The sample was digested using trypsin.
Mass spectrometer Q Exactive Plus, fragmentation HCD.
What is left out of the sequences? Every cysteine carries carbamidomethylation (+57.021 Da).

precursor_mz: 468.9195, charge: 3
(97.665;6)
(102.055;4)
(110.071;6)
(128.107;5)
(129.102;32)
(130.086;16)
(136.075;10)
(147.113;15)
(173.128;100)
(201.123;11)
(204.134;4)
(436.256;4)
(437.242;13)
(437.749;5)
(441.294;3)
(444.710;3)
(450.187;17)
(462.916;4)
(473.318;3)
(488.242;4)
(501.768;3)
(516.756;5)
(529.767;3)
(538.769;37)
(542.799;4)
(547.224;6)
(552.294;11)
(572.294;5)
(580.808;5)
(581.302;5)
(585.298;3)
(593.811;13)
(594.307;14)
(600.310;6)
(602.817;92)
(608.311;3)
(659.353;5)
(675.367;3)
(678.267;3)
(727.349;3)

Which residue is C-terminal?
Lysine, written K.

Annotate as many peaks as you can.
173.128 [a2] | 602.817 [y10(2+)] | 129.102 [y1-H2O] | 130.086 [y1-NH3] | 147.113 [y1] | 594.307 [b10(2+)] | 593.811 [y10-H2O(2+)] | 437.242 [y7(2+)] | 201.123 [b2] | 552.294 [y9(2+)] | 659.353 [y11(2+)] | 102.055 [immonium E] | 462.916 [p-H2O(3+)] | 501.768 [y8(2+)] | 585.298 [b10-H2O(2+)] | 473.318 [y4]

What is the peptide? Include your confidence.
SITTEQ[Deamidated]RDRVAK
Match confidence: 95%
Next best: -

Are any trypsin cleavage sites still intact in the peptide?
Missed cleavage count: 2; located after R7 and R9.

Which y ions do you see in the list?
y1, y4, y7, y8, y9, y10 and y11.

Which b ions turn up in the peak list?
b2 and b10.